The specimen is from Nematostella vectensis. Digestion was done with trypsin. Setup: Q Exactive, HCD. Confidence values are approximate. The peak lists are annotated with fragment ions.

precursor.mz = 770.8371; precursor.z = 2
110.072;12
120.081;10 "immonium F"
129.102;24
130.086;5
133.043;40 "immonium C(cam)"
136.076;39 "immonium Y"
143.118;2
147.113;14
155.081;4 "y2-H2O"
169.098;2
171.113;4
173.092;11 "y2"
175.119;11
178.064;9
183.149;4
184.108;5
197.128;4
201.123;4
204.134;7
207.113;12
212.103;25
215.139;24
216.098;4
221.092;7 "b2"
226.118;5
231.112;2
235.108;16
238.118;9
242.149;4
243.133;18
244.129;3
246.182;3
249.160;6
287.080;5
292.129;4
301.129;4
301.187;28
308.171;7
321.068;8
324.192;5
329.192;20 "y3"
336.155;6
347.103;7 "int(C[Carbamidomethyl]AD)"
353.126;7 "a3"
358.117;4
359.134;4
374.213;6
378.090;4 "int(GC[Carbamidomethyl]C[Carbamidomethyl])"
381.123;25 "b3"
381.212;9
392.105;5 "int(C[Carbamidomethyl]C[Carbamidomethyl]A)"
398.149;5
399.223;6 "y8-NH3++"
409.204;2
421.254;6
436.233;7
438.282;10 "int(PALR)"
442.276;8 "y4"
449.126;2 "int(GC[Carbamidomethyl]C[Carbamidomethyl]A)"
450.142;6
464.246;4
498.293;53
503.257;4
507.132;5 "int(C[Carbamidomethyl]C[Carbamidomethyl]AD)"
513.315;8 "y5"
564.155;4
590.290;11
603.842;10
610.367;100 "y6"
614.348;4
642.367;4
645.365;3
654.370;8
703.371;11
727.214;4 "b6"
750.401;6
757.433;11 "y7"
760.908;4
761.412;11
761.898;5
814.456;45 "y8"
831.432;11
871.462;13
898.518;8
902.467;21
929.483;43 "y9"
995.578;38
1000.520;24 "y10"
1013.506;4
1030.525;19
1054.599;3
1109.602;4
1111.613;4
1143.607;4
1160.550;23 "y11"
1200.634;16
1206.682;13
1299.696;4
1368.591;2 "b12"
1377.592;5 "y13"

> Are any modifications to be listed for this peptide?
Yes, carbamidomethylation on C3 and carbamidomethylation on C4.

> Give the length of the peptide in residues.
The peptide has 14 residues.

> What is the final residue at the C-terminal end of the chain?
It is glycine (G).

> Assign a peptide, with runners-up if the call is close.
YGC[Carbamidomethyl]C[Carbamidomethyl]ADGFPALRPG
ID confidence: 99%
Close rivals: none

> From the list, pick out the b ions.
b2, b3, b6 and b12.

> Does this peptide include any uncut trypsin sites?
No.

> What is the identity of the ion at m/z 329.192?
m/z 329.192 is assigned as y3, that is, the last 3 residues (RPG), charge 1+.

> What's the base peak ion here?
At m/z 610.367 the ion is y6, which denotes the last 6 residues (PALRPG), charge 1+.